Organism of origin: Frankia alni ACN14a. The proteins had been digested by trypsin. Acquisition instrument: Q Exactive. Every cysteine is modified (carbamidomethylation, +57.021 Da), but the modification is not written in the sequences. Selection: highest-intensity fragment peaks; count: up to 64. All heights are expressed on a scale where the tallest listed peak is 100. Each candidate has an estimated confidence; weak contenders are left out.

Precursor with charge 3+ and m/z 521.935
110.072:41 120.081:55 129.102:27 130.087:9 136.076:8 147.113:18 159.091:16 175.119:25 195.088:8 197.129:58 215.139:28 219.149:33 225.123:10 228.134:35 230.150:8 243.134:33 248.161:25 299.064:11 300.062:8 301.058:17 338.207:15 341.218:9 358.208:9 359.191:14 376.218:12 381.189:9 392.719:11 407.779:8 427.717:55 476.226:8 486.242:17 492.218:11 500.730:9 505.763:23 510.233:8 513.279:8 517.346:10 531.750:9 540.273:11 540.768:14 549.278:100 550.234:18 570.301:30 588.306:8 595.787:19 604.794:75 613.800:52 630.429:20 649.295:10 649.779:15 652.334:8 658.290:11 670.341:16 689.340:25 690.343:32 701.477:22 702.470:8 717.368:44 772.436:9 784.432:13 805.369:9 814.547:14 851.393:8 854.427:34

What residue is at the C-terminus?
Lysine (K).

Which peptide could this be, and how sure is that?
* (-17.03)-QLLESGVHFGHQTK (0.99)

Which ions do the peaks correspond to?
imm. H at 110.072, imm. F at 120.081, y1-H2O at 129.102, y1-NH3 at 130.087, y1 at 147.113, internal-GH at 195.088, a2 at 197.129, internal-LE-CO at 215.139, b2 at 225.123, y2-H2O at 230.150, internal-LE at 243.134, y2 at 248.161, b3 at 338.207, y3-H2O at 358.208, y6 2+ at 359.191, y3 at 376.218, internal-SGVH at 381.189, y7 2+ at 427.717, y9 2+ at 505.763, y4 at 513.279, y10-H2O 2+ at 540.273, y10-NH3 2+ at 540.768, y10 2+ at 549.278, y5 at 570.301, y11-H2O 2+ at 604.794, y11 2+ at 613.800, y12 2+ at 670.341, y6 at 717.368, y7 at 854.427

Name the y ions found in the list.
y1, y2, y3, y4, y5, y6, y7, y9, y10, y11 and y12.

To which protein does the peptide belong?
Small ribosomal subunit protein uS2 (rpsB, Q0RDQ4), residues 8 to 21.

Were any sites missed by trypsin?
No.